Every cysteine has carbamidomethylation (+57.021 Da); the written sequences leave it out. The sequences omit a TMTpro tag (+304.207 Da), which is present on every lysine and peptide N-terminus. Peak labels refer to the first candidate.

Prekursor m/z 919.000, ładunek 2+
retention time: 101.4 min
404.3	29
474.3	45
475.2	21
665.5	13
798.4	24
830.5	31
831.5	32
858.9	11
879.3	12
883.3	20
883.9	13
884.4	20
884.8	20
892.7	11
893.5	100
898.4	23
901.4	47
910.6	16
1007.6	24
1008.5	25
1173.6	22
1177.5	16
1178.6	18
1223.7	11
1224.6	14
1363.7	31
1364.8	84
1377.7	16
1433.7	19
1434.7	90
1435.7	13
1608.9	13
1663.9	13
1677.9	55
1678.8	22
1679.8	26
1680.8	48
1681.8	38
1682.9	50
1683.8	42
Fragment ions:
- 474.3: y3 +WLR
- 830.5: y7
- 1433.7: y14
- 404.3: b1 +V
- 665.5: b4 +GGF
- 1007.6: b8
- 1177.5: b10 +GL
- 1363.7: b12 +AD
What it could be:
1) VGGFGGVEGLADWLR	90%
Mods: only the fixed ones
Formula: C78[13C]7H130N20[15N]2O23
Matched intensity: 18%
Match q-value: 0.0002
Source protein: Cobalt-precorrin-6x reductase (KY5_6085c, A0A291QI32)
Location: 47-61

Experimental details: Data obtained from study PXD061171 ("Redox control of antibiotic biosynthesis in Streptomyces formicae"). Species: Streptomyces formicae. enzyme=trypsin. Setup: Orbitrap Eclipse, CID. Low-resolution MS/MS; allow 0.5 m/z on fragment masses.